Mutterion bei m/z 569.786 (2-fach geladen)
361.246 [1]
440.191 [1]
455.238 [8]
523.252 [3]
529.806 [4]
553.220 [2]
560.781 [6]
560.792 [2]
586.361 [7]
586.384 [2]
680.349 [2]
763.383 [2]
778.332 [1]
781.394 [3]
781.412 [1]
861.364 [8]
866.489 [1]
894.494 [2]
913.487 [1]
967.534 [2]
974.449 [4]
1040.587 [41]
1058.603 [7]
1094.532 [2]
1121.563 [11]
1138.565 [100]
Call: TRQS(+79.97)PQTLK
Probability: 85%
Also possible: T(+79.97)RQSPQTLK [15%]
These differ only in where the modification sits.
Mods: phosphorylation on S4
Explained intensity: 65%
Bonds covered: 3 of 8
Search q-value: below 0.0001
From protein: Serine/threonine-protein kinase VRK3 (VRK3, Q8IV63)
Position in protein: 133-141
Organism: Homo sapiens
Precursor neutral mass: 1137.557 Da
Fragment matches (top candidate): y3 = 361.246, y5 = 586.361, b4 = 553.220, b6 = 778.332, b7^2 = 440.191, b4-H3PO4 = 455.238, b6-H3PO4 = 680.349, b7-H3PO4 = 781.394, b7-H2O = 861.364, b8-H3PO4 = 894.494, b8-H2O = 974.449, p-H2O^2 = 560.781, p = 1138.565

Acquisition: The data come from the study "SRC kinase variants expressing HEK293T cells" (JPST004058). Biological source: Homo sapiens. Protease: trypsin.